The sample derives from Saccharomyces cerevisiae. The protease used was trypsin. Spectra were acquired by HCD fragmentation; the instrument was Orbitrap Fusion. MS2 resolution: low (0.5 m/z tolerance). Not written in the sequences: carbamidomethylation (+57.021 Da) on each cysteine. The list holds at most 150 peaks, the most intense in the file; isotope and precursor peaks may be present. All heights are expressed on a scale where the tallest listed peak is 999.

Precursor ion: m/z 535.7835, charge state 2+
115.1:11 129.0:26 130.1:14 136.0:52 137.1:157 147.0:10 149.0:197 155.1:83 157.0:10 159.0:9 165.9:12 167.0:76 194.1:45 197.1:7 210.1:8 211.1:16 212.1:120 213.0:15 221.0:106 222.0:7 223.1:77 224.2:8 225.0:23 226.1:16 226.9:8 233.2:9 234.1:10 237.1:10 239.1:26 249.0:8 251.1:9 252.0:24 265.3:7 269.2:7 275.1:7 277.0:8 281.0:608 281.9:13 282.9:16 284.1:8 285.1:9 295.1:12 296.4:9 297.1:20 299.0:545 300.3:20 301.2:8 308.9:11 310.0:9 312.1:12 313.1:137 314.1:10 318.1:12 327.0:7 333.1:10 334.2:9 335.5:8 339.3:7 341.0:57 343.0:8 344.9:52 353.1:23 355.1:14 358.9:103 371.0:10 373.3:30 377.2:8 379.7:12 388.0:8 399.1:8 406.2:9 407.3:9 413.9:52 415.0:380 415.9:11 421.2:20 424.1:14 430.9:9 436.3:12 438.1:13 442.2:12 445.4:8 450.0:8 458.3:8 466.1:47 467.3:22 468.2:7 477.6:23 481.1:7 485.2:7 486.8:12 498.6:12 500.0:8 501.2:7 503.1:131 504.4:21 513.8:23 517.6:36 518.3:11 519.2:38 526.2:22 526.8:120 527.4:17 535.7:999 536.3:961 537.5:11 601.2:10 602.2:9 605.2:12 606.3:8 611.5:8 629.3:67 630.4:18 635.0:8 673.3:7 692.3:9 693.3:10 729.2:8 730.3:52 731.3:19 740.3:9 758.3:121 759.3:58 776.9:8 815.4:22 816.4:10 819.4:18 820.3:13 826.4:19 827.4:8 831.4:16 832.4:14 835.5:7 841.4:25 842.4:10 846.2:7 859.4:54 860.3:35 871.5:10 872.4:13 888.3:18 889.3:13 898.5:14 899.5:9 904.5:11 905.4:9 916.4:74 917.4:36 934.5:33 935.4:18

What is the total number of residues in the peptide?
Peptide length = 9 residues.

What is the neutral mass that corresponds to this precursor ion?
Using (m/z − 1.00728) × 2, the mass is 1069.552 Da.

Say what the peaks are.
155.1: y(1) +K(+8.01), 212.1: y(2) +G, 313.1: y(3) +T, 442.2: y(4) +E, 605.2: y(5) +Y, 353.1: b(3) +R(+10.01)GE, 466.1: b(4) +I, 629.3: b(5) +Y, 758.3: b(6) +E, 859.4: b(7) +T, 916.4: b(8) +G, 137.1: y(1)-H2O, 194.1: y(2)-H2O, 841.4: b(7)-H2O, 898.5: b(8)-H2O, 831.4: a(7), 526.8: p-H2O²⁺, 136.0: imm(Y), 630.4: b(5) isotope, 759.3: b(6) isotope, 860.3: b(7) isotope, 899.5: b(8)-H2O isotope, 917.4: b(8) isotope

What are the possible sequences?
R(+10.01)GEIYETGK(+8.01) - 99%

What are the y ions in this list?
y1, y2, y3, y4 and y5.

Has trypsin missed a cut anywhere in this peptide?
None present.

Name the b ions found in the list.
b3, b4, b5, b6, b7 and b8.